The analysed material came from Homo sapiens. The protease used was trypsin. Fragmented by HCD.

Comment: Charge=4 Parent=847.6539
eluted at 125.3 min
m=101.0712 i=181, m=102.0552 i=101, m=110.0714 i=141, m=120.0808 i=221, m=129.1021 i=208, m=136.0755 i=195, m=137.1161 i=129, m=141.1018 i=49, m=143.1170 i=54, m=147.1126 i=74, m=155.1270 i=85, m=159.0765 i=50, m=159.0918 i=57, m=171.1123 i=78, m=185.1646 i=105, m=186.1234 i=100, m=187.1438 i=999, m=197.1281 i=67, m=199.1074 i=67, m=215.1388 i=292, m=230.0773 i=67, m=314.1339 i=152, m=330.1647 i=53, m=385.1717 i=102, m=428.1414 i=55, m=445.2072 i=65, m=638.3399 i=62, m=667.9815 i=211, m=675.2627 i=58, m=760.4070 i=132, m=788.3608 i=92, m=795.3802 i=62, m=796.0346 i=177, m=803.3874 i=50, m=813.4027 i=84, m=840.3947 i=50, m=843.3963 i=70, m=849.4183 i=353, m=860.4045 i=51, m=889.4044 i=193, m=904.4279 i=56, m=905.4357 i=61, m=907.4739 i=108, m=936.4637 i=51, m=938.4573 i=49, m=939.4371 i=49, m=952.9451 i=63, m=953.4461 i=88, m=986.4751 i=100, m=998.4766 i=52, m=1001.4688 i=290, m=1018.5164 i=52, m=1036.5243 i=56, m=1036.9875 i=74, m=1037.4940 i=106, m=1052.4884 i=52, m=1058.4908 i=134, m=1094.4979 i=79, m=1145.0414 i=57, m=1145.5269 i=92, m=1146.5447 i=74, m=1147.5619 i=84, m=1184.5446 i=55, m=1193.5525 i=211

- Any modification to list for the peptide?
  No, there is none to report.

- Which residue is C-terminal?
  Lysine, written K.

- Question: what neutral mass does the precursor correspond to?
  3386.586 Da, found by subtracting 1.00728 from the m/z and multiplying the difference by 4.

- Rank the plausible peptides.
  TIDNMGKEIPTDAPWEAQHADKWDKMTMK - secure

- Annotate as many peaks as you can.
  147.1126 y1 | 638.3399 y5 | 939.4371 y7 | 795.3802 y13++ | 952.9451 y15++ | 1001.4688 y16++ | 667.9815 y16+++ | 1036.9875 y17++ | 1094.4979 y18++ | 1145.0414 y19++ | 1193.5525 y20++ | 796.0346 y20+++ | 938.4573 y24+++ | 1058.4908 y27+++ | 215.1388 b2 | 330.1647 b3 | 889.4044 b8 | 445.2072 b8++ | 1037.4940 b27+++ | 129.1021 y1-H2O | 1184.5446 y20-H2O++ | 197.1281 b2-H2O | 187.1438 a2 | 843.3963 precursor-NH3++++ | 171.1123 PT-CO internal | 186.1234 GK internal | 199.1074 PT internal | 230.0773 DN internal | 314.1339 PTD internal | 385.1717 PTDA internal | 101.0712 imm(Q) | 102.0552 imm(E) | 110.0714 imm(H) | 159.0918 imm(W) | 953.4461 y15++ M+1

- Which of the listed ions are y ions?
  y1, y5, y7, y13, y15, y16, y17, y18, y19, y20, y24 and y27.

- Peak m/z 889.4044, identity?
  The ion b8 gives the peak at m/z 889.4044; it corresponds to the first 8 residues (TIDNMGKE), charge 1+.

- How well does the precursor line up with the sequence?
  The error is +3.9 ppm relative to the theoretical m/z of 847.6506.

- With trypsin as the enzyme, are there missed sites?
  Yes, 3; the enzyme did not cut after K7, K22 and K25.